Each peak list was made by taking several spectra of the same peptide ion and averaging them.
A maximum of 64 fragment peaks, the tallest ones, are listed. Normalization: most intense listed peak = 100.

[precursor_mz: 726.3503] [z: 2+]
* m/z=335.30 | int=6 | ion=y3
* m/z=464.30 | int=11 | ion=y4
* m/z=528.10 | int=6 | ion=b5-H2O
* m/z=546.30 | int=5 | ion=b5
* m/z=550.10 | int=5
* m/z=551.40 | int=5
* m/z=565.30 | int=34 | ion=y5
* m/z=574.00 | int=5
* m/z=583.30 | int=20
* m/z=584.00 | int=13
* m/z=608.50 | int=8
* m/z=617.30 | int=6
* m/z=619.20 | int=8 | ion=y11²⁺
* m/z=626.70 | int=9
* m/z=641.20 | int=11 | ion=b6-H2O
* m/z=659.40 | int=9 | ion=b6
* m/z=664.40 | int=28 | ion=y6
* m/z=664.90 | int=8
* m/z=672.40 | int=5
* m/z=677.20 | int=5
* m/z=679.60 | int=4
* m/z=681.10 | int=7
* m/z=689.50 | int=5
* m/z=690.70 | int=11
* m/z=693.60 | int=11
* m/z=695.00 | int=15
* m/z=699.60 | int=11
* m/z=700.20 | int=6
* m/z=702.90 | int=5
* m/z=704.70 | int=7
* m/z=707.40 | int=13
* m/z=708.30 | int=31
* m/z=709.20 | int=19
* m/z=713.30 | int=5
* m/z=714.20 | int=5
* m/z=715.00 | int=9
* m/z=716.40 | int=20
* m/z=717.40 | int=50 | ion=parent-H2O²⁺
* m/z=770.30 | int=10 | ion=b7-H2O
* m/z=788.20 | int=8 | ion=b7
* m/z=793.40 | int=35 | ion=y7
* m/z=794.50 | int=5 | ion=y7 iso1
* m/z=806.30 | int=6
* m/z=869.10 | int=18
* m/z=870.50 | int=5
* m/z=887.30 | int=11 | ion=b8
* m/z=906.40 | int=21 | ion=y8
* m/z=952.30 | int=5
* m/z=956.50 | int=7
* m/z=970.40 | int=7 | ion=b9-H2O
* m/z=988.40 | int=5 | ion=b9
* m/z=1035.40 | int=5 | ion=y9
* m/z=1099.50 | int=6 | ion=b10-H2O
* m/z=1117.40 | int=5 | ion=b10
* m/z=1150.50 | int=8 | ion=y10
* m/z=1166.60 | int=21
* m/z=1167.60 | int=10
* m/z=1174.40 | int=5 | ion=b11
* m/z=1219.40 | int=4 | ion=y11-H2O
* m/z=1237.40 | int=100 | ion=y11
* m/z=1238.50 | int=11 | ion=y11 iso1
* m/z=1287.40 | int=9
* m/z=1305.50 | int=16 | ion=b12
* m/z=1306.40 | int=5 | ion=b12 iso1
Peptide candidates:
1. TISDELEVTEGMK - 99%
PTMs: none
Molecular formula: C60H102N14O25S
Backbone bonds with an ion: 11 of 12
From protein: Heat shock protein 60, mitochondrial (hsp60, Q09864)
Location: 213-225
Organism: Schizosaccharomyces pombe
Order taken from the database: T1-I2

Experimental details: The biological material was derived from Schizosaccharomyces pombe. Fragmentation method: CID. MS2 resolution: low (0.5 m/z tolerance).